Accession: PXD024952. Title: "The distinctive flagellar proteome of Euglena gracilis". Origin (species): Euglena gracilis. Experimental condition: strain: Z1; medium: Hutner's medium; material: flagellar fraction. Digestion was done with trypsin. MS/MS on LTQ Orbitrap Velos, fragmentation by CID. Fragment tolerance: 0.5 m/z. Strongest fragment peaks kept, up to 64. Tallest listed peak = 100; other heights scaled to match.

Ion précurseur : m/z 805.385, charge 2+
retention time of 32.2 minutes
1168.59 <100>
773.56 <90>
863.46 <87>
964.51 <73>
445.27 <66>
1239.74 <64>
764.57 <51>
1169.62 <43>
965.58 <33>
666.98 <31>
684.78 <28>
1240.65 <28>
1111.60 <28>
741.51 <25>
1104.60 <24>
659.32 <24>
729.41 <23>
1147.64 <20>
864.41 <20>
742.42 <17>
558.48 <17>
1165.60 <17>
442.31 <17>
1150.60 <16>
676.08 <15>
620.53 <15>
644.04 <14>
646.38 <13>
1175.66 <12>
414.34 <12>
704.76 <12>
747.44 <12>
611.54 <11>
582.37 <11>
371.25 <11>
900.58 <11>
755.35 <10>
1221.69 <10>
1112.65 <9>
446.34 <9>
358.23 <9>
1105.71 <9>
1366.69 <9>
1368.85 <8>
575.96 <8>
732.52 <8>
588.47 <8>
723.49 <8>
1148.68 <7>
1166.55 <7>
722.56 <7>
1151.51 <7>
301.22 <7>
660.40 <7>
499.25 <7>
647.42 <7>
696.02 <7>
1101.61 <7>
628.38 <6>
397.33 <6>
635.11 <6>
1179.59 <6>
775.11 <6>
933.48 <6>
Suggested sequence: AGIEAGM(ox)TGM(ox)TISGGPK
P(correct): 99%
Other contenders: none in contention
Molecular formula: C65H112N18O25S2
Calculated monoisotopic mass: 1608.7487 Da
Intensity explained: 70%
Cleavages seen: 13 of 16
Protein: Protein kinase A (B5THA3)
Residues: 25-41
Measured neutral mass: 1608.755 Da
Annotated peaks:
  301.22 y(3)
  358.23 y(4)
  371.25 b(4)
  414.34 a(5)
  442.31 b(5)
  445.27 y(5)
  446.34 y(5) M+1
  499.25 b(6)
  558.48 y(6)
  575.96 y(12)-H2O²⁺
  611.54 y(13)-H2O²⁺
  620.53 y(13)²⁺
  628.38 b(7)-H2O
  646.38 b(7)
  647.42 b(7) M+1
  659.32 y(7)
  660.40 y(7) M+1
  684.78 y(14)²⁺
  729.41 b(8)-H2O
  741.51 y(15)²⁺
  747.44 b(8)
  863.46 y(9)
  864.41 y(9) M+1
  933.48 b(10)-H2O
  964.51 y(10)
  965.58 y(10) M+1
  1111.60 y(11)
  1112.65 y(11) M+1
  1147.64 b(12)-H2O
  1148.68 b(12)-H2O M+1
  1150.60 y(12)-H2O
  1165.60 b(12)
  1166.55 b(12) M+1
  1168.59 y(12)
  1169.62 y(12) M+1
  1221.69 y(13)-H2O
  1239.74 y(13)
  1240.65 y(13) M+1
  1366.69 b(15)